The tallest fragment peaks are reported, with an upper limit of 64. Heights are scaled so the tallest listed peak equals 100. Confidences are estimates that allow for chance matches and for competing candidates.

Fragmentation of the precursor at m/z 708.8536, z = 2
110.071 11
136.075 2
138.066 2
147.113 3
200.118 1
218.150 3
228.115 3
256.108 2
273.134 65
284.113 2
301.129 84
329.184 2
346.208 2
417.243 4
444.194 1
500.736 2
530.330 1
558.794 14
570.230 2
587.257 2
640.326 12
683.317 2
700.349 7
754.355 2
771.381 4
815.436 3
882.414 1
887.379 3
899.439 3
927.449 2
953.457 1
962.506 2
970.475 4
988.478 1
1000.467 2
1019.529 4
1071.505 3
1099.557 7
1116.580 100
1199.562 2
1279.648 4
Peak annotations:
  147.113 y1 +K
  218.150 y2 +A
  346.208 y3 +Q
  417.243 y4 +A
  530.330 y5 +I
  815.436 y8 +NGN
  962.506 y9 +F
  1019.529 y10 +G
  1116.580 y11 +P
  558.794 y11++
  1279.648 y12 +Y
  640.326 y12++
  301.129 b2 +HY
  887.379 b8
  444.194 b8++
  1000.467 b9 +I
  500.736 b9++
  1071.505 b10 +A
  1199.562 b11 +Q
  329.184 y3-NH3
  1099.557 y11-NH3
  273.134 a2
  700.349 precursor-NH3++
  587.257 internal PGFNGN
  110.071 immonium H
  136.075 immonium Y
Proposed sequence: HYPGFNGNIAQAK (99%)
PTMs: none; Explained intensity: 92%; Source protein: Uncharacterized protein (POCTA_138.1.T0090058, A0A8S1SCR8); Precursor neutral mass: 1415.693 Da; Residues whose order the peaks leave open: N6-N8

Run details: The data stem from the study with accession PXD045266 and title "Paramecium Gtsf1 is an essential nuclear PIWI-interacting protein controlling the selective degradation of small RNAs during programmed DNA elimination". The specimen is from Paramecium triaurelia. The study asks how germline-specific scnRNAs are selected during programmed DNA elimination in Paramecium and identifies Gtsf1 as a Ptiwi09 partner. For the proteomics, 3xFLAG-Ptiwi09-expressing cells and non-transformed control cells near the onset of autogamy were used for anti-FLAG immunoprecipitation. Co-purified proteins were compared by label-free MS: four Ptiwi09 IP replicates against two control IP replicates. Sample details: strain: 51; material: whole cells; time: about 1.5 h before onset of autogamy; extract: anti-FLAG immunoprecipitation. Peptides were produced with trypsin as the protease. The measurements were made on LTQ Orbitrap Elite.